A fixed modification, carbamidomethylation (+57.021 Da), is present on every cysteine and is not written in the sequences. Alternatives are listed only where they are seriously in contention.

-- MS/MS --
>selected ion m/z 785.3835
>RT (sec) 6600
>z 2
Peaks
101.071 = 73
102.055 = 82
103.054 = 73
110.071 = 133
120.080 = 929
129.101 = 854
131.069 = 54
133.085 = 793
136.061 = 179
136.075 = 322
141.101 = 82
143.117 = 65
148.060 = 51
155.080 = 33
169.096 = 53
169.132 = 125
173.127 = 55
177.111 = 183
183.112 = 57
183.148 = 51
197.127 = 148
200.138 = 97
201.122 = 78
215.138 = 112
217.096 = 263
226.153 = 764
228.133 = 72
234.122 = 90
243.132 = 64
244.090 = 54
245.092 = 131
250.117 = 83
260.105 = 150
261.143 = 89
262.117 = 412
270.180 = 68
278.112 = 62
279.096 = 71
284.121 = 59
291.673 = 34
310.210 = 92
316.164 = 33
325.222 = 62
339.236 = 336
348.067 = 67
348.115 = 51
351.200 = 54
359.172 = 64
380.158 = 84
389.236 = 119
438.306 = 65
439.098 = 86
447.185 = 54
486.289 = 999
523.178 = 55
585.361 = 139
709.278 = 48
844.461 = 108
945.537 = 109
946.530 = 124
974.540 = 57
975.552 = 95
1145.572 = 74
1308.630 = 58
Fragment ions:
- 101.071: Imm-Q
- 102.055: Imm-E
- 120.080: Imm-F
- 136.075: Imm-Y
- 148.060: y(1)
- 234.122: a(2)
- 243.132: y(2)-H2O
- 245.092: b(2)-NH3
- 261.143: y(2)
- 262.117: b(2)
- 325.222: VPK internal
- 339.236: PKI internal
- 359.172: VMQ internal
- 389.236: y(3)
- 438.306: VPKI internal
- 486.289: y(4)
- 523.178: b(4)-NH3
- 585.361: y(5)
- 709.278: b(6)-NH3
- 844.461: y(7)
- 1145.572: y(10)
- 1308.630: y(11)
Putative peptide: FNYDSVMQVPKIE, very strong, 99%
Mods: none | Chemical formula: C71H108N16O22S | Calculated monoisotopic mass: 1568.7545 Da | Intensity explained: 43% | Bond coverage: 8 of 12

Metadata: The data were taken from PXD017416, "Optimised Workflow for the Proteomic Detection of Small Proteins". The sample material stems from Bacillus subtilis subsp. subtilis str. 168. Conditions of this sample: strain: 168 trp+; material: cells (intracellular proteins); extract: Lys-C digest; method: Q Exactive, HCD. Spectra were acquired by HCD fragmentation.